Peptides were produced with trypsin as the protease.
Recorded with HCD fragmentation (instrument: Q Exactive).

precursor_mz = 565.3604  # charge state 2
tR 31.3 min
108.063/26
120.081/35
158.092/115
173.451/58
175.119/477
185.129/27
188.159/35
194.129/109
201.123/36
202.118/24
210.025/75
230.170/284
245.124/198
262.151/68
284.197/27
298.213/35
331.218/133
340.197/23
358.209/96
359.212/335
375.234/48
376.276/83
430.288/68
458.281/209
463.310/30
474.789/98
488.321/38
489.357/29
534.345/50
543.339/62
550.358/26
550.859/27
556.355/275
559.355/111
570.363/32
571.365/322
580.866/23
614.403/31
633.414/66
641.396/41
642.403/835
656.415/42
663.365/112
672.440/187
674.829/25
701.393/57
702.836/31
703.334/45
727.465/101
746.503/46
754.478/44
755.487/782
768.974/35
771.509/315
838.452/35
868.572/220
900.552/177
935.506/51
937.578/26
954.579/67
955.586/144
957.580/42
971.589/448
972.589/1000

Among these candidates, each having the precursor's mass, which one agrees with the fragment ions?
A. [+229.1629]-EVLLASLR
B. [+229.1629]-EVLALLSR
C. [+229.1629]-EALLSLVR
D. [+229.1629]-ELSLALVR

Option B: [+229.1629]-EVLALLSR. Matching the b and y ions to the spectrum gives 10 for A, 13 for B, 6 for C and 4 for D.

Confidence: 0.99
Peak labels:
* 158.092 = y(1)-17
* 175.119 = y(1)
* 185.129 = int. LA
* 201.123 = int. LS
* 230.170 = cleaved tag
* 245.124 = y(2)-17
* 262.151 = y(2)
* 284.197 = int. VLA
* 298.213 = int. LAL
* 331.218 = a(1)
* 358.209 = y(3)-17
* 359.212 = b(1)
* 375.234 = y(3)
* 430.288 = a(2)
* 458.281 = b(2)
* 488.321 = y(4)
* 556.355 = precursor-18(2+)
* 559.355 = y(5)
* 571.365 = b(3)
* 614.403 = a(4)
* 642.403 = b(4)
* 672.440 = y(6)
* 754.478 = y(7)-17
* 755.487 = b(5)
* 771.509 = y(7)
* 868.572 = b(6)